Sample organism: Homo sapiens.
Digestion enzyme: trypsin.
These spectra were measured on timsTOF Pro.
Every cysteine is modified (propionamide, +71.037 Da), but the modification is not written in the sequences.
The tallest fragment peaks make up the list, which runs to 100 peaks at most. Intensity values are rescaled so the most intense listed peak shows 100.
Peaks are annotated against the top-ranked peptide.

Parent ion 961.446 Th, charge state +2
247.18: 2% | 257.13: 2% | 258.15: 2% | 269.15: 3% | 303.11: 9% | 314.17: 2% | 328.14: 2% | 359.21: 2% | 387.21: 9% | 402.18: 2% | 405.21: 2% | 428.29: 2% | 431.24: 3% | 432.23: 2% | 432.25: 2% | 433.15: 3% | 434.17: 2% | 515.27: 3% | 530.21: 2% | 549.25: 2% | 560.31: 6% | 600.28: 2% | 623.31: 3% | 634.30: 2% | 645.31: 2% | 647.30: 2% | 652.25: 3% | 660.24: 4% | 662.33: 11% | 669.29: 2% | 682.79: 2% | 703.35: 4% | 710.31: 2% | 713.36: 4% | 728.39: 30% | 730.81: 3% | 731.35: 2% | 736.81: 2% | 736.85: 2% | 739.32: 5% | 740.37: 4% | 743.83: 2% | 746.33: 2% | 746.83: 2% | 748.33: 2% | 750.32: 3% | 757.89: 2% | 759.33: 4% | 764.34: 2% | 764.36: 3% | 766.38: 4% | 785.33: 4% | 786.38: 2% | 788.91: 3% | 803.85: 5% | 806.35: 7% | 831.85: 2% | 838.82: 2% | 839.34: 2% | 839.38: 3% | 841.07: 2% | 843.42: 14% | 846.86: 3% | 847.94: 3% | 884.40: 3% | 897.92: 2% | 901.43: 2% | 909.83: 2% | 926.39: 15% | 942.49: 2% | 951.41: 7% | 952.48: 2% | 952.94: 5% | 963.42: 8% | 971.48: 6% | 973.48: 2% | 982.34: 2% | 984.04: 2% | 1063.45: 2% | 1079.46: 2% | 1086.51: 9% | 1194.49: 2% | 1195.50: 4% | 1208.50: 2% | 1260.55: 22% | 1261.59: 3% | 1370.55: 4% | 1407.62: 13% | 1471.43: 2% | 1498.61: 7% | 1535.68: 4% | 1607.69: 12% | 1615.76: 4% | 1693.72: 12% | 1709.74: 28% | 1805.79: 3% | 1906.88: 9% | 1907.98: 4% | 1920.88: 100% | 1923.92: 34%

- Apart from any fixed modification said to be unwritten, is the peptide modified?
  None to report.

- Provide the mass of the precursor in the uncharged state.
  1920.877 Da = 2 × (m/z − 1.00728).

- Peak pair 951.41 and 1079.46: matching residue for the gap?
  The two peaks differ by 128.05; this matches glutamine (Q), residue mass 128.06.

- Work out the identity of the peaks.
  a3 at 359.21, b3 at 387.21, y4 at 432.25, b4 at 515.27, y5 at 560.31, b5-NH3 at 645.31, b5 at 662.33, y7 at 728.39, y13-H2O++ at 759.33, y8 at 843.42, y14-NH3++ at 846.86, b7 at 951.41, precursor-NH3++ at 952.94, y9 at 971.48, b8 at 1079.46, y10 at 1086.51, b9 at 1194.49, y11 at 1260.55, y12 at 1407.62, y13 at 1535.68, y14 at 1709.74, y15-NH3 at 1805.79

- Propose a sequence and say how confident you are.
  #1 VLCQFCDQDPAQDAVK [99%]

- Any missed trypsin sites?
  None present.

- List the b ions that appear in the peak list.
  b3, b4, b5, b7, b8 and b9.

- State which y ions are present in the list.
  y4, y5, y7, y8, y9, y10, y11, y12, y13 and y14.